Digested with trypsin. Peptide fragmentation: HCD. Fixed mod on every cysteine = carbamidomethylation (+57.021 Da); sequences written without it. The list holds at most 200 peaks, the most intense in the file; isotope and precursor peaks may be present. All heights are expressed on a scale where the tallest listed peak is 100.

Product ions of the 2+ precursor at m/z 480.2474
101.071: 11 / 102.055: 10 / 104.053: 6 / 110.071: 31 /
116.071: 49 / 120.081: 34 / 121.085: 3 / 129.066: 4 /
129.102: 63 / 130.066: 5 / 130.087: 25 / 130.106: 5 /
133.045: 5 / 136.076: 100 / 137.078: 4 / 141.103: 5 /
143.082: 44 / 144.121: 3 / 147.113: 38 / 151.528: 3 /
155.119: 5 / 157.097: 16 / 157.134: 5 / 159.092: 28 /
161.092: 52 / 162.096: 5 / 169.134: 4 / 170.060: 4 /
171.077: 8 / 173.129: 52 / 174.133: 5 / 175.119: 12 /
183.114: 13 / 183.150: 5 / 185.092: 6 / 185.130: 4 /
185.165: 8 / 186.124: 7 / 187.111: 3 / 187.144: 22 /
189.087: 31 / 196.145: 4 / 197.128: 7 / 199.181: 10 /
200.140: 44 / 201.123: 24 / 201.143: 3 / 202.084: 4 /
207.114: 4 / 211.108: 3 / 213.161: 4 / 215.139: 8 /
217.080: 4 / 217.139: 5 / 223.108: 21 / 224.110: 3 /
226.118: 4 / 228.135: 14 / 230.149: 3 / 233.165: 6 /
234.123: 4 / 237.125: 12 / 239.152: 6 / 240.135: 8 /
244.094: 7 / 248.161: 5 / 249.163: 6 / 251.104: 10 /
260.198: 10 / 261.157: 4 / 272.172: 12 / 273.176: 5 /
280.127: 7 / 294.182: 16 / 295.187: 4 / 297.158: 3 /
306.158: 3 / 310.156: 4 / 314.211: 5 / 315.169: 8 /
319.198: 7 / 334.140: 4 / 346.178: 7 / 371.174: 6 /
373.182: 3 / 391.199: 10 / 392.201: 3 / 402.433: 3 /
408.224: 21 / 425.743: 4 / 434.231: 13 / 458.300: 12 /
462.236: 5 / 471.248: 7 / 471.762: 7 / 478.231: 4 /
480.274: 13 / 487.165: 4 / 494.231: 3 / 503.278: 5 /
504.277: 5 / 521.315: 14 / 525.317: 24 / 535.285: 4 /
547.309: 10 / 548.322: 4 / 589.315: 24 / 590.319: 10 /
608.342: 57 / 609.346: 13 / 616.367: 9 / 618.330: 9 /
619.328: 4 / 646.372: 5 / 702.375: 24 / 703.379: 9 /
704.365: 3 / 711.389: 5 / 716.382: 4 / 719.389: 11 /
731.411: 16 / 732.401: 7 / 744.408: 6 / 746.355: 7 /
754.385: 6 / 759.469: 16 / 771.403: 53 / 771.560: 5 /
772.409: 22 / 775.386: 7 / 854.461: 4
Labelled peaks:
y1 +K: 147.113
y2 +F: 294.182
y3 +N: 408.224
y4 2+ +L: 261.157
y5 +S: 608.342
y6 +Y: 771.403
b2 +ST: 189.087
y1-H2O: 129.102
y1-NH3: 130.087
y3-NH3: 391.199
y6-NH3: 754.385
b2-H2O: 171.077
b3-H2O: 334.140
a2: 161.092
int(SLN-H2O): 297.158
int(SLN): 315.169
int(SLNF): 462.236
int(YSLN): 478.231
immonium F: 120.081
immonium Y: 136.076
immonium F M+1: 121.085
y1-H2O M+1: 130.106
immonium Y M+1: 137.078
a2 M+1: 162.096
y2 M+1: 295.187
y3-NH3 M+1: 392.201
y5 M+1: 609.346
y6 M+1: 772.409
Peptide: STYSLNFK 0.99
Mods: none
Chemical formula: C44H66N10O14
Calculated monoisotopic mass: 958.4760 Da
Mass error: +4.4 ppm
Matched intensity: 38%
Cleavages seen: 6 of 7
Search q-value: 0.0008
Stretches of unproven order: S1-T2